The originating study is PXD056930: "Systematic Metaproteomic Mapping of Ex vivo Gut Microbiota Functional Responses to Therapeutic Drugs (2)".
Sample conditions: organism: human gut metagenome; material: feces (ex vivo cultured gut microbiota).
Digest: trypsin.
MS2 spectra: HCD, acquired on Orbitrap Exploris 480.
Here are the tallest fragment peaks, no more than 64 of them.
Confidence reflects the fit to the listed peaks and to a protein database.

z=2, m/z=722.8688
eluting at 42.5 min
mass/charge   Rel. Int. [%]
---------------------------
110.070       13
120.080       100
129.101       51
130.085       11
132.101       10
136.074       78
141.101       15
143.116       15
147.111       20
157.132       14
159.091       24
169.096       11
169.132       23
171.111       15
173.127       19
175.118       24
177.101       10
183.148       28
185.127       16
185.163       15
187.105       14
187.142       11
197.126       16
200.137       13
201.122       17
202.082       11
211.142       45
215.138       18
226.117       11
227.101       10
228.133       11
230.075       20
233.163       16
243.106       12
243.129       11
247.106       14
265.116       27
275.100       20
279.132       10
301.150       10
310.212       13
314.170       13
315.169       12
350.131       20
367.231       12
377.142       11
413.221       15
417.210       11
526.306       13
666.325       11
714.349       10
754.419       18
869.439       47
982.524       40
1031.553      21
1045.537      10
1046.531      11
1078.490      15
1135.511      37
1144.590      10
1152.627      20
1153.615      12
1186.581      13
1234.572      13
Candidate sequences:
1. EYGLIDEVITHR, strong
Monoisotopic mass: 1443.7358 Da; Intensity explained: 28%; Bond coverage: 8 of 11; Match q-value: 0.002
Fragment matches:
immonium H: 110.07
immonium Y: 136.07
y_1: 175.12
a_2: 265.12
b_2-H2O: 275.10
b_3: 350.13
y_3: 413.22
y_4: 526.31
p-NH3²⁺: 714.35
y_6: 754.42
y_7: 869.44
y_8: 982.52
y_10: 1152.63